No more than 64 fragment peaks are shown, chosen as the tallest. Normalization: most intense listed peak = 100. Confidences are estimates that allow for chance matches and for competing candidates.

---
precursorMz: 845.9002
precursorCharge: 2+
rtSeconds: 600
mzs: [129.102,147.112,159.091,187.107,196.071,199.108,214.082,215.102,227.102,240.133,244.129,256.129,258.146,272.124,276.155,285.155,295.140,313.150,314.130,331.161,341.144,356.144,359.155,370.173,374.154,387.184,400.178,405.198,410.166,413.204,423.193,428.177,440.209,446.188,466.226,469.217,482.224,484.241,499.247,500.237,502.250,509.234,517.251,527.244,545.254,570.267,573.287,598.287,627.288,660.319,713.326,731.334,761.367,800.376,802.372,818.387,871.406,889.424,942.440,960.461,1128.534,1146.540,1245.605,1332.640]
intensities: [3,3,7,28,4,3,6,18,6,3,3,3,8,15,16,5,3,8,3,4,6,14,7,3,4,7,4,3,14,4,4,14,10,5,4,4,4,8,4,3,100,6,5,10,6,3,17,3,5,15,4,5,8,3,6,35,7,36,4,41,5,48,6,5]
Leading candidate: DVGSSVWAAGTSAPEEK
Match confidence: confident
Calculated mass: 1689.7846 Da
Bond coverage: 15 of 16
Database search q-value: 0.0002
Identified fragments: y1 147.112, y2 276.155, y3 405.198, y4 502.250, y5 573.287, y6 660.319, y7 761.367, y8 818.387, y9 889.424, y10 960.461, y11 1146.540, y12 1245.605, y13 1332.640, b2 215.102, b3 272.124, b4 359.155, b5 446.188, b6 545.254, b7 731.334, b8 802.372, y1-18 129.102, y2-18 258.146, y3-18 387.184, y4-18 484.241, y8-18 800.376, y9-18 871.406, y11-18 1128.534, b4-18 341.144, b5-18 428.177, b6-18 527.244, b7-18 713.326, a2 187.107, a3 244.129, a4 331.161, internal PE-28 199.108, internal PE 227.102, internal SAP 256.129, internal PEE 356.144, imm W 159.091

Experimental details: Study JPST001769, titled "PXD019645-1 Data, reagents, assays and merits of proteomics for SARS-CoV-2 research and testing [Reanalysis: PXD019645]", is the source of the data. The digest was prepared with trypsin. The spectra were recorded on Orbitrap Fusion Lumos.